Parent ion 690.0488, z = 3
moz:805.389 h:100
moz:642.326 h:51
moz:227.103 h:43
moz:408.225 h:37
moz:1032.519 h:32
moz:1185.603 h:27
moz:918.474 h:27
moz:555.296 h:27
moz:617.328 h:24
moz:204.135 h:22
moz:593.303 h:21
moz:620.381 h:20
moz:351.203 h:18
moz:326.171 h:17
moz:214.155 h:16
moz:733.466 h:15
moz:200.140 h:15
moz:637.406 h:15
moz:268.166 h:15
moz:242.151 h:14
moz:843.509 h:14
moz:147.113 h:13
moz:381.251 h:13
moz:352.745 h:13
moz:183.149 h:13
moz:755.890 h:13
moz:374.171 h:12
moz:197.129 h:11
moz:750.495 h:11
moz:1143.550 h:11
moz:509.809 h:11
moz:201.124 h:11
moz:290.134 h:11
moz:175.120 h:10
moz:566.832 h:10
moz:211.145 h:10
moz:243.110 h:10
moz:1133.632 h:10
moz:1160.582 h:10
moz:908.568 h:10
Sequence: QLKPGIISAQNIYSFGFGK
Estimated probability: 99%
Mods: none; Formula: C97H150N24O26; Monoisotopic mass: 2067.1153 Da; Precursor mass error: +4.5 ppm; Share of listed intensity explained: 66%; Species: Mus musculus; Order not shown by the fragments: Q1-L2, K3-I6, S8-A9
Explained peaks: y1 147.11, int IS 201.12, y2 204.14, a2 214.16, b2 242.15, int QN 243.11, int PGI 268.17, y3 351.20, int PGII 381.25, y4 408.23, b10-H2O(2+) 509.81, y5 555.30, b11-H2O(2+) 566.83, b6-NH3 620.38, b6 637.41, y6 642.33, b7-NH3 733.47, b7 750.50, y7 805.39, y8 918.47, y9 1032.52, b11-NH3 1133.63, y10-NH3 1143.55, y10 1160.58

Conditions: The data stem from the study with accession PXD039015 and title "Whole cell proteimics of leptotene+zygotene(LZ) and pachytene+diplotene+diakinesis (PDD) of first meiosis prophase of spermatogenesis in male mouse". Sampled organism(s): Mus musculus. Enzyme: trypsin. MS instrument: Q Exactive Plus | fragmentation: HCD.